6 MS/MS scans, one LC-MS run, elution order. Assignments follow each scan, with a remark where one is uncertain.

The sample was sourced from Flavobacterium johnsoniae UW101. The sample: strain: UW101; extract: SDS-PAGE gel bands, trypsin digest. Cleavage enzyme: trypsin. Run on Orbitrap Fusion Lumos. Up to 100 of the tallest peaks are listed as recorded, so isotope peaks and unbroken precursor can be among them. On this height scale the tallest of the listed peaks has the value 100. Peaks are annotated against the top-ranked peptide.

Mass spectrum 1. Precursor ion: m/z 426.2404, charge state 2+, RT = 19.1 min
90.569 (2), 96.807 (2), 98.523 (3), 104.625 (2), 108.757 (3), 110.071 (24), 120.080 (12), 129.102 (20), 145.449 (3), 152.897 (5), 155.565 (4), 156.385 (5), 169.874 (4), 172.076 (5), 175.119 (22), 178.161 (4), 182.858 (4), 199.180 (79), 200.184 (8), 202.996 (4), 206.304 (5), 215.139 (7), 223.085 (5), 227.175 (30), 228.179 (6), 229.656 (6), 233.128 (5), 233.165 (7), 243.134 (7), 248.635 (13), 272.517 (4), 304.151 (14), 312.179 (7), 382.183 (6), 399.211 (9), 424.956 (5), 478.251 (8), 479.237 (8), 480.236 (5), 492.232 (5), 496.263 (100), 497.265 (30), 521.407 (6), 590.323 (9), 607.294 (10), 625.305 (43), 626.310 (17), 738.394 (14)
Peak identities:
175.119 → y1 +R
312.179 → y2 +H
399.211 → y3 +S
496.263 → y4 +P
248.635 → y4 2+
625.305 → y5 +E
738.394 → y6 +L
227.175 → b2 +LL
382.183 → y3-NH3
478.251 → y4-H2O
479.237 → y4-NH3
607.294 → y5-H2O
304.151 → y5-H2O 2+
199.180 → a2
215.139 → LE-CO internal
243.134 → LE internal
110.071 → imm H
200.184 → a2 M+1
228.179 → b2 M+1
497.265 → y4 M+1
626.310 → y5 M+1
Match: LLEPSHR (confidence 99%)
Matched intensity: 76%
Backbone bonds with an ion: 6 of 6
Source protein: Lipid-A-disaccharide synthase (Fjoh_1427, A5FK15)

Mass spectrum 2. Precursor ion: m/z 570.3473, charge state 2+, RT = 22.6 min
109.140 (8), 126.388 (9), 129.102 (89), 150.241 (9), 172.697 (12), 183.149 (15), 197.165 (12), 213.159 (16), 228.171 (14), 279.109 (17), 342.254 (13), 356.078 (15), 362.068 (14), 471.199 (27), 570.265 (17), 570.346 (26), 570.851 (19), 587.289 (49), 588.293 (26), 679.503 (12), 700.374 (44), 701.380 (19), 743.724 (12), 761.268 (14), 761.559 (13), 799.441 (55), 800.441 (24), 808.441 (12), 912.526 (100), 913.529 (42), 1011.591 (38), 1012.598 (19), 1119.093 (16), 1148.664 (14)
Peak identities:
587.289 → y6
700.374 → y7 +L
799.441 → y8 +V
912.526 → y9 +I
1011.591 → y10 +V
228.171 → b2 +KV
570.346 → parent 2+
213.159 → VI internal
570.851 → parent 2+ M+1
588.293 → y6 M+1
701.380 → y7 M+1
800.441 → y8 M+1
913.529 → y9 M+1
1012.598 → y10 M+1
Match: KVIVLGSGPNR (confidence 99%)
Matched intensity: 59%
Backbone bonds with an ion: 5 of 10
Source protein: Carbamoyl-phosphate synthase, large subunit (carB, A5FNT7)

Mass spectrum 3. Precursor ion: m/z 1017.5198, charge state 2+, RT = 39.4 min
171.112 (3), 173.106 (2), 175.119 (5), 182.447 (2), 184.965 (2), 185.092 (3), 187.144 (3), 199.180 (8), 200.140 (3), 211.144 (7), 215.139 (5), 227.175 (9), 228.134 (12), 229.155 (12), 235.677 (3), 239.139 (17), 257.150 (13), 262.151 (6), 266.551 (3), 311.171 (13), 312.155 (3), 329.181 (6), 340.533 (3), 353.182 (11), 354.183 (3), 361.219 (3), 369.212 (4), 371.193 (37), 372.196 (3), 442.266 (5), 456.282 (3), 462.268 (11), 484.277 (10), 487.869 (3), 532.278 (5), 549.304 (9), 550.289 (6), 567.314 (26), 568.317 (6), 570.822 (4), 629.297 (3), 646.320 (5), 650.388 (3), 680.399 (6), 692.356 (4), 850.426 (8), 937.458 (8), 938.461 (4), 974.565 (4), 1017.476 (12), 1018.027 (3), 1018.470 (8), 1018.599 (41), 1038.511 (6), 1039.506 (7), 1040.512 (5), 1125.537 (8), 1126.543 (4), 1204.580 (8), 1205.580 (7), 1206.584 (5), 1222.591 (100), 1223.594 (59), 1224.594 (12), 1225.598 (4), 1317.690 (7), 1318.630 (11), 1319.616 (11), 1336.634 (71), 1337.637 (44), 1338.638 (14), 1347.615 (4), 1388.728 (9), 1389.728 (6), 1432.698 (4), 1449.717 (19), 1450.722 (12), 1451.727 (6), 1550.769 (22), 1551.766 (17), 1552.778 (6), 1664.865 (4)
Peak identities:
175.119 → y1 +R
1222.591 → y10
1336.634 → b12
1449.717 → b13 +I
1204.580 → y10-H2O
1318.630 → b12-H2O
1319.616 → b12-NH3
1432.698 → b13-NH3
1205.580 → y10-H2O M+1
1206.584 → y10-H2O M+2
1223.594 → y10 M+1
1224.594 → y10 M+2
1225.598 → y10 M+3
1337.637 → b12 M+1
1338.638 → b12 M+2
1450.722 → b13 M+1
1451.727 → b13 M+2
Match: GNEVIGKNYFDVIPESPR (confidence 60%)

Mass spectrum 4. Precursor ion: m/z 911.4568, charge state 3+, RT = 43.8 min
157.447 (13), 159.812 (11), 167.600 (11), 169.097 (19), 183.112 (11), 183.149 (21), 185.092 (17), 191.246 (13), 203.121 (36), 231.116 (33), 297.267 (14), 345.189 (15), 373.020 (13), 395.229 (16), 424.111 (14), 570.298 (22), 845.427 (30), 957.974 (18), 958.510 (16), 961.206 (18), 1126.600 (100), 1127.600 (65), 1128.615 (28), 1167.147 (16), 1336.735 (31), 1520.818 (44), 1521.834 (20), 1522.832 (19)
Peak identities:
570.298 → y5
845.427 → y7 +FQ
958.510 → y8 +L
1126.600 → y10 +PA
1336.735 → y12 +PL
1520.818 → y14 +PS
231.116 → b2 +VM
203.121 → a2
169.097 → PA internal
185.092 → PS internal
395.229 → LPSP internal
1127.600 → y10 M+1
Match: VMYFDANGNSLPSPLPALFQNTHAK (confidence 90%)
Matched intensity: 63%
Backbone bonds with an ion: 7 of 24
Source protein: PKD domain containing protein (Fjoh_1123, A5FKW5)

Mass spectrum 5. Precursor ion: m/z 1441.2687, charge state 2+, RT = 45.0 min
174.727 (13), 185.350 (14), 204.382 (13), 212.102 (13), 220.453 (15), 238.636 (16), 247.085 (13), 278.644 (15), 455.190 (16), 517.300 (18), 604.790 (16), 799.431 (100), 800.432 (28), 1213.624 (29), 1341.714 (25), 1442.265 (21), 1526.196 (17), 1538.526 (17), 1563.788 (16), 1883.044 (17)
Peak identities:
517.300 → y5
799.431 → y8 +PNA
1213.624 → y11 +DWL
1341.714 → y12 +K
212.102 → PN internal
455.190 → PNAGD internal
800.432 → y8 M+1
Match: ITTADTPAPYSPVLLKDWLPNAGDVVK (confidence 60%)

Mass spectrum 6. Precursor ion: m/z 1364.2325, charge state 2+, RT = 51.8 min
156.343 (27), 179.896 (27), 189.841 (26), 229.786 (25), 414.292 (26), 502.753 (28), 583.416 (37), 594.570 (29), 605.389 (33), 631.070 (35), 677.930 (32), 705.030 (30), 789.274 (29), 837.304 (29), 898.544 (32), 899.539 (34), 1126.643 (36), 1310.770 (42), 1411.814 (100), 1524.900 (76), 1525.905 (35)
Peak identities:
583.416 → y5
898.544 → y8 +SNN
1126.643 → y10 +DI
1310.770 → y12 +AL
1411.814 → y13 +T
1524.900 → y14 +L
899.539 → y8 M+1
1525.905 → y14 M+1
Match: ALTSLEC[Carbamidomethyl]SNNLLTALDISNNPLLLK (confidence 90%)
Matched intensity: 51%
Backbone bonds with an ion: 6 of 24
Source protein: Secretion system C-terminal sorting domain-containing protein (Fjoh_1188, A5FKP5)